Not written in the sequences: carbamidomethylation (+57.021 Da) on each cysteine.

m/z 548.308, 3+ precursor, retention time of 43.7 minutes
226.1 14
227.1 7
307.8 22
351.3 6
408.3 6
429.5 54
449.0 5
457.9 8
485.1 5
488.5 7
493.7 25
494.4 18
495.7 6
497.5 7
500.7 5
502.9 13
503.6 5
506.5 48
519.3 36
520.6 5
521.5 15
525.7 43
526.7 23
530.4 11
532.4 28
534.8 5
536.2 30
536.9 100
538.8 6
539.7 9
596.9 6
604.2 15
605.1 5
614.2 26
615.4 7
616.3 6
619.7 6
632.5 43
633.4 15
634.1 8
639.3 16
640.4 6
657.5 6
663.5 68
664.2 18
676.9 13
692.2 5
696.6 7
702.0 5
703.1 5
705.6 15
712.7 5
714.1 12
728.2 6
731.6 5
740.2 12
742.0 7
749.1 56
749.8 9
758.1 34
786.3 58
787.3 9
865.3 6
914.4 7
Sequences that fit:
1. SRFKLPKFNFSGSK (99%)
PTMs: none
Calculated monoisotopic mass: 1641.8991 Da
Intensity explained: 37%
Protein's organism: Homo sapiens
Residues whose order the peaks leave open: S1-K4, N9-S11
Assignments:
* 226.1 = b_2-H2O
* 429.5 = b_7^2+
* 457.9 = y_8^2+
* 502.9 = b_8^2+
* 506.5 = y_9^2+
* 519.3 = b_4
* 632.5 = b_5
* 639.3 = y_6
* 640.4 = y_6 isotope
* 676.9 = b_11^2+
* 705.6 = b_12^2+
* 740.2 = b_13-H2O^2+
* 749.1 = b_13^2+
* 786.3 = y_7
* 787.3 = y_7 isotope
* 914.4 = y_8

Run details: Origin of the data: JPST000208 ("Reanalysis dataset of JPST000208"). The material is from Homo sapiens. Digestion was done with trypsin. MS used: LTQ Orbitrap Velos. The fragment scans are low resolution (about ±0.5 m/z).